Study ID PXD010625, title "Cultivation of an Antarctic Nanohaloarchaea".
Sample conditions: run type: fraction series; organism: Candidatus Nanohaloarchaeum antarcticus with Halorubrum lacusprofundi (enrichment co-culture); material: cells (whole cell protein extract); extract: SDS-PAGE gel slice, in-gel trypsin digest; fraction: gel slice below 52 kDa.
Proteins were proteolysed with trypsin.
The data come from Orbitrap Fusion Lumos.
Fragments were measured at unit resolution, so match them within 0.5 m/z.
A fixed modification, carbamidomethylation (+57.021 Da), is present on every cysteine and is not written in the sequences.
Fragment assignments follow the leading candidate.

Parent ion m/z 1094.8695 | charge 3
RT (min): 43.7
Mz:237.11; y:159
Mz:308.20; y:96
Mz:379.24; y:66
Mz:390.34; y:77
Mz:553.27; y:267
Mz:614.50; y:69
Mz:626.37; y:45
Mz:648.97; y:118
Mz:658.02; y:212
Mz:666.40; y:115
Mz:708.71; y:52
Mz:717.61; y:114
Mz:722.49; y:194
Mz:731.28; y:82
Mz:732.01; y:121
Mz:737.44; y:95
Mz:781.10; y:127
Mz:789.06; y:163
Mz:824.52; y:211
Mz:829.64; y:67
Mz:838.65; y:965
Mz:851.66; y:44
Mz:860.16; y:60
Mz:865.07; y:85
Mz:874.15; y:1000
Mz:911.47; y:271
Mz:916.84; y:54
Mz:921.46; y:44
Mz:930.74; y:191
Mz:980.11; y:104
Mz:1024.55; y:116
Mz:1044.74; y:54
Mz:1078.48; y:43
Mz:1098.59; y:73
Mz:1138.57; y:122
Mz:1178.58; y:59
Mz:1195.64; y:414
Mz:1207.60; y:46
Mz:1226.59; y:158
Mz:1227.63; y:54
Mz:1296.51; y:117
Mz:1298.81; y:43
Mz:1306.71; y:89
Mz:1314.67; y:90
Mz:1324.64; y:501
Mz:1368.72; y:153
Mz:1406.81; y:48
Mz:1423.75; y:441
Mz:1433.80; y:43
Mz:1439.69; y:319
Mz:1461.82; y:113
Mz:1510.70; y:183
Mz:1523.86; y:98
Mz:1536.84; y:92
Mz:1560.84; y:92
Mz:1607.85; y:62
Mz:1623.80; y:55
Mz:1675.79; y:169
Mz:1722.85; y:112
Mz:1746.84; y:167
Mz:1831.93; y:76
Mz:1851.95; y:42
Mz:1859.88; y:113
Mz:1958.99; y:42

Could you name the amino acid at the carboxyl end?
Lysine, written K.

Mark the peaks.
237.11 [b2] | 308.20 [b3] | 379.24 [b4] | 390.34 [y4] | 553.27 [y5] | 614.50 [b11++] | 648.97 [b12-H2O++] | 658.02 [b12++] | 666.40 [y6] | 722.49 [b13-H2O++] | 731.28 [b13++] | 737.44 [y7] | 781.10 [b14++] | 824.52 [y8] | 829.64 [b15-H2O++] | 838.65 [b15++] | 865.07 [b16-H2O++] | 874.15 [b16++] | 911.47 [y9] | 921.46 [b17-H2O++] | 930.74 [b17++] | 980.11 [b18++] | 1024.55 [y10] | 1044.74 [b19++] | 1098.59 [b10] | 1138.57 [y11] | 1178.58 [y12-NH3] | 1195.64 [y12] | 1227.63 [b11] | 1306.71 [y13-H2O] | 1314.67 [b12] | 1324.64 [y13] | 1406.81 [y14-NH3] | 1423.75 [y14] | 1433.80 [a13] | 1461.82 [b13] | 1523.86 [y29++] | 1536.84 [y15] | 1560.84 [b14] | 1607.85 [y16] | 1675.79 [b15] | 1722.85 [y17] | 1746.84 [b16] | 1831.93 [a17] | 1859.88 [b17] | 1958.99 [b18]

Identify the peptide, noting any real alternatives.
VHAAAEDRTFESFVDAIVEGNLSSAIYGDAK - confident

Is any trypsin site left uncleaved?
1 skipped, after R8.

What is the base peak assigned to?
The peak at m/z 874.15 is assigned to b16++, which represents the first 16 residues (VHAAAEDRTFESFVDA), charge 2+.